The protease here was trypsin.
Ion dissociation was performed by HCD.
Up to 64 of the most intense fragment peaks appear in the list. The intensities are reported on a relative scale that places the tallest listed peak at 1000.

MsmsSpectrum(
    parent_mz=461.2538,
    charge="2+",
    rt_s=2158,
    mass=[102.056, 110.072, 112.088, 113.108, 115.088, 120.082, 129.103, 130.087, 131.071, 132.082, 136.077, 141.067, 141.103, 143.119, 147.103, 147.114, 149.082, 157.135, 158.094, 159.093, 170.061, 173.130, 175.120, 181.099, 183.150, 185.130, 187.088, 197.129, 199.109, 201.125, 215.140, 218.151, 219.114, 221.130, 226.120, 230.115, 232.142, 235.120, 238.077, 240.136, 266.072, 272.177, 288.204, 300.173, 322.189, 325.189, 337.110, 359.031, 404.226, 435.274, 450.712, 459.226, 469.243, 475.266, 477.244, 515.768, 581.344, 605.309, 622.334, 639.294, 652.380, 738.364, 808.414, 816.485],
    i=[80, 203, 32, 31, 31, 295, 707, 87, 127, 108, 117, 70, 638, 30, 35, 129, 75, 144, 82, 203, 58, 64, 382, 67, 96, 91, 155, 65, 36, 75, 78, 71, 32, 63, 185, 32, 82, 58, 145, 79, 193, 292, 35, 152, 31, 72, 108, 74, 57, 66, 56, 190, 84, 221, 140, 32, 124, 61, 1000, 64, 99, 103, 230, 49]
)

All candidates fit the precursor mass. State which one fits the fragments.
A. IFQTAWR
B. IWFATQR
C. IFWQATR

Best fit: B
Ion types: b and y; matched: 2 for A, 6 for B and 3 for C.

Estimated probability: 98%
Marked peaks: 112.088 = imm(R-NH3); 120.082 = imm(F); 158.094 = y1-NH3; 159.093 = imm(W); 175.120 = y1; 272.177 = a2; 300.173 = b2; 404.226 = y3; 475.266 = y4; 605.309 = y5-NH3; 622.334 = y5; 808.414 = y6